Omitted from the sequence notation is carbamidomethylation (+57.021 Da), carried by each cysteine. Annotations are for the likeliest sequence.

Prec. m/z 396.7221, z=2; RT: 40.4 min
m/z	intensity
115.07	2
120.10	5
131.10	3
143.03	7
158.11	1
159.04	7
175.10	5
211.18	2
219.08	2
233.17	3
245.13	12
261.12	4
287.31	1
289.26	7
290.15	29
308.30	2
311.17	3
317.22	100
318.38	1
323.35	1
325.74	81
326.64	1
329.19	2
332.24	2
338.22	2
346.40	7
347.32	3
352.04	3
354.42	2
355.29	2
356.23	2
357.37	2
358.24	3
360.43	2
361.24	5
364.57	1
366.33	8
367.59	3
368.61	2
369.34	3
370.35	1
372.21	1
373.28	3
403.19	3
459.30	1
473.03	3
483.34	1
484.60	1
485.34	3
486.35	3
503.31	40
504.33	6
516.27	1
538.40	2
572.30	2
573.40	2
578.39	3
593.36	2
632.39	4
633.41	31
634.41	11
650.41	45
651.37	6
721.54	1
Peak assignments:
| m/z | ion |
|---|---|
| 175.10 | y1 +R |
| 289.26 | y2 +N |
| 503.31 | y4 +LT |
| 650.41 | y5 +F |
| 325.74 | y5++ |
| 361.24 | y6++ +A |
| 143.03 | b2 +AA |
| 290.15 | b3 +F |
| 403.19 | b4 +L |
| 504.33 | b5 +T |
| 373.28 | y3-NH3 |
| 485.34 | y4-H2O |
| 632.39 | y5-H2O |
| 120.10 | Imm-F |
| 651.37 | y5 13C |
Peptide: AAFLTNR
Probability: 99%
Precursor error: +0.8 ppm; Bond coverage: 6 of 6; Observed mass: 791.430 Da; Residues whose order the peaks leave open: none

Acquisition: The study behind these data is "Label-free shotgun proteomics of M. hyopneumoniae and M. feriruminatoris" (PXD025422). The study's record names Mesomycoplasma hyopneumoniae 232 and Mycoplasma feriruminatoris. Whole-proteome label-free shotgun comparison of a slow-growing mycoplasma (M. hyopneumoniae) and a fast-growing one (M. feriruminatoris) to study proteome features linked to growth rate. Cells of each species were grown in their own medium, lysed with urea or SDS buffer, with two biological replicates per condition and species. The sample: strain: 232; material: cells; medium: Hayflick medium without glucose with 0.5% sodium pyruvate; time: 48 h growth. The peptides come from proteins digested with trypsin. For these measurements the instrument was LTQ Orbitrap Velos and fragmentation was done by CID. Expect fragment mass errors of up to 0.5 m/z.